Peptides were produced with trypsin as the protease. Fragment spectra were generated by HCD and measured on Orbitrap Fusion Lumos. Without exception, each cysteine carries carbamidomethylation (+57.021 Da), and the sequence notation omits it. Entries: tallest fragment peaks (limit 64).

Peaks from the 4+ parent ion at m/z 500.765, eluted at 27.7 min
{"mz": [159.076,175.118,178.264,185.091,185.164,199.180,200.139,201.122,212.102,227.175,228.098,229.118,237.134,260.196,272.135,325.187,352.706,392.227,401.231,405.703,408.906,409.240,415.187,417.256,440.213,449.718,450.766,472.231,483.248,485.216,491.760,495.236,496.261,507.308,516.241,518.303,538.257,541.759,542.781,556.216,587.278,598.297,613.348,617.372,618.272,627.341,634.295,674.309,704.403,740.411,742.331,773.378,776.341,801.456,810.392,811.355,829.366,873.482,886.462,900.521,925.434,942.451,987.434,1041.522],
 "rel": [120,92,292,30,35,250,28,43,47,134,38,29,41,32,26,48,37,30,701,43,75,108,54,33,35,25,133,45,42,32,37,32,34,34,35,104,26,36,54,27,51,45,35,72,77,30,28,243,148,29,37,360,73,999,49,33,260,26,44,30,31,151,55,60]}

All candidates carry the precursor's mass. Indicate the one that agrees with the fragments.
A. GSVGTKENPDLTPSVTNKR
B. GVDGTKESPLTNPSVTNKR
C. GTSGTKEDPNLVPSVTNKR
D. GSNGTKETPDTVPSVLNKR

Answer C: GTSGTKEDPNLVPSVTNKR.

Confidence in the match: 99%
Assignments:
ion	m/z
b2+	159.076
y1+	175.118
internal PS	185.091
internal VT	201.122
internal PN	212.102
b3-H2O+	228.098
internal PNL	325.187
y6++	352.706
y7-H2O++	392.227
y7++	401.231
y11+++	408.906
y11+++ M+1	409.240
y3+	417.256
internal DPNL	440.213
y8++	450.766
b10-H2O++	485.216
prec-H2O++++	496.261
y9++	507.308
y4+	518.303
b11-H2O++	541.759
y5+	617.372
internal PSVTNK	627.341
y6+	704.403
b8+	776.341
y7+	801.456
y8+	900.521
b10+	987.434